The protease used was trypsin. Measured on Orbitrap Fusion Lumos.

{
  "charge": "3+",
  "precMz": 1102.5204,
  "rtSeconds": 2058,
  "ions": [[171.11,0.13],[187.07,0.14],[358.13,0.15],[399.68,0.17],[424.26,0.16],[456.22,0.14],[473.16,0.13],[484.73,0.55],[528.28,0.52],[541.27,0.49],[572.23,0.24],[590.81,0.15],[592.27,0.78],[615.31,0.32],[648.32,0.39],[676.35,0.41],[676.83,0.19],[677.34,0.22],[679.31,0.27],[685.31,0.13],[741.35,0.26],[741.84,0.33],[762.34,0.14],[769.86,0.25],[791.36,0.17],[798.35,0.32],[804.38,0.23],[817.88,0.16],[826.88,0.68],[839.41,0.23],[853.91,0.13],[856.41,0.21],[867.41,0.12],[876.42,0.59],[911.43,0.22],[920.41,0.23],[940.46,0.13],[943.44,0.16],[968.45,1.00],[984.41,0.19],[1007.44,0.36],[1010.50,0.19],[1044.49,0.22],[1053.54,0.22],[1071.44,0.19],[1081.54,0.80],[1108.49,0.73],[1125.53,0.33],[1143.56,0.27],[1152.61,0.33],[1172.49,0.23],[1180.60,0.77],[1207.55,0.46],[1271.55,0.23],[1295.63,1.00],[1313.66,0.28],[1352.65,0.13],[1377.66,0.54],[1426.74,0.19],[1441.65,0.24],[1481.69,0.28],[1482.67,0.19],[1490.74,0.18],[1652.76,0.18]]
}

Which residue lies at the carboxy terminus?
Lysine [K].

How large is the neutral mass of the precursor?
3304.539 Da, i.e. (m/z − 1.00728) × 3.

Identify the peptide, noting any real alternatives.
  AVPRHDYEIVDGEGNVIGIVTSGTM[Oxidation]SPSM[Oxidation]NK (confidence 99%)

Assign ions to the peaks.
1295.63 b11, 968.45 b8, 1081.54 b9, 592.27 y5, 1180.60 b10, 1108.49 y11-CH4SO, 826.88 b15 2+, 876.42 b16 2+, 484.73 b8 2+, 1377.66 y14-CH4SO, 528.28 y5-CH4SO, 541.27 b9 2+, 1207.55 y12-CH4SO, 676.35 b6, 648.32 b11 2+, 1007.44 y10-CH4SO, 1152.61 a10, 615.31 y6-CH4SO, 798.35 internal PRHDYE, 1481.69 b13, 679.31 y6, 741.35 b13 2+, 769.86 b14 2+, 1441.65 y14, 920.41 y9-CH4SO, 1172.49 y11, 839.41 b7, 1271.55 y12, 1053.54 a9, 676.83 b12 2+, 1071.44 y10, 984.41 y9, 1652.76 b15, 1490.74 y15-CH4SO, 424.26 b4, 817.88 b15-H2O 2+, 590.81 b10 2+, 358.13 internal GEGN, 187.07 internal GE, 762.34 y7-CH4SO, 171.11 b2, 940.46 a8, 1352.65 b12, 867.41 b16-H2O 2+

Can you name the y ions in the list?
y5, y6, y9, y10, y11, y12 and y14.

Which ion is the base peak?
m/z 1295.63 corresponds to b11, i.e. the first 11 residues (AVPRHDYEIVD), charge 1+.

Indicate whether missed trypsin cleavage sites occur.
1 skipped, after R4.